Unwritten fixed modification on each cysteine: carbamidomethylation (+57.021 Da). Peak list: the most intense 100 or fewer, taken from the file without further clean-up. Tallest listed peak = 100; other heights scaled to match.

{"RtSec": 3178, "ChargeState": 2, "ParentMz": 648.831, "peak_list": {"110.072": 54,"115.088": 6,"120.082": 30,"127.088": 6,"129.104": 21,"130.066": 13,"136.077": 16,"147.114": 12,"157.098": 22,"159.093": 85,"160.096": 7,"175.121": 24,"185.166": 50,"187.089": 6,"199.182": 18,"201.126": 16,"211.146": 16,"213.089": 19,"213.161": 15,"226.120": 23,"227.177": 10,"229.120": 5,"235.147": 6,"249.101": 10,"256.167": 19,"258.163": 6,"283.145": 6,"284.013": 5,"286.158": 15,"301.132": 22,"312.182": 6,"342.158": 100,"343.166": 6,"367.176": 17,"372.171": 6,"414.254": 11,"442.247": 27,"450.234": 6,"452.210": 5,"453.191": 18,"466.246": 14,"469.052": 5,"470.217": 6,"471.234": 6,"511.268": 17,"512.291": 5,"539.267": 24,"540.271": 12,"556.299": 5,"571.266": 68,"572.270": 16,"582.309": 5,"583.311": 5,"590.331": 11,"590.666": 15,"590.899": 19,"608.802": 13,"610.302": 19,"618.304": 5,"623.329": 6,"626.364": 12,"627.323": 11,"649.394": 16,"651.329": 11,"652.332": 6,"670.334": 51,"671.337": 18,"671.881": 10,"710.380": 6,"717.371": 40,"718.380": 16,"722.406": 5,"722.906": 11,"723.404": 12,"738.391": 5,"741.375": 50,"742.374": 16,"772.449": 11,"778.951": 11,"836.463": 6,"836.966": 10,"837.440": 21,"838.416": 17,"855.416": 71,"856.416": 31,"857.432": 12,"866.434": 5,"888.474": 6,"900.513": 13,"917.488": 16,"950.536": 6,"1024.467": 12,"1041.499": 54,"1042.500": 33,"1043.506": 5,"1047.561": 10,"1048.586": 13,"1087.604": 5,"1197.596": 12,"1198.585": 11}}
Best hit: VGVWNAVTQHW (0.99)
PTMs: none
Elemental formula: C61H85N17O15
Calculated mass: 1295.6411 Da
Intensity explained: 57%
Protein: BTB/POZ domain-containing protein KCTD3 (KCTD3, Q9Y597)
Species: Homo sapiens
Neutral mass: 1295.647 Da
Marked peaks: 342.16 -> y2, 470.22 -> y3, 571.27 -> y4, 670.33 -> y5, 741.38 -> y6, 855.42 -> y7, 1041.50 -> y8, 1197.60 -> y10, 157.10 -> b2, 256.17 -> b3, 442.25 -> b4, 627.32 -> b6, 187.09 -> y1-18, 452.21 -> y3-18, 453.19 -> y3-17, 1024.47 -> y8-17, 539.27 -> b5-17, 610.30 -> b6-17, 129.10 -> a2, 414.25 -> a4, 201.13 -> internal VT, 258.16 -> internal VW-28, 286.16 -> internal VW, 301.13 -> internal WN, 367.18 -> internal TQH, 372.17 -> internal WNA, 466.25 -> internal VTQH, 110.07 -> H immonium, 159.09 -> W immonium, 160.10 -> W immonium isotope, 540.27 -> b5-17 isotope, 572.27 -> y4 isotope, 671.34 -> y5 isotope, 742.37 -> y6 isotope, 856.42 -> y7 isotope, 1042.50 -> y8 isotope, 1043.51 -> y8 2nd isotope

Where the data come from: Taxon: Homo sapiens. These are HCD spectra.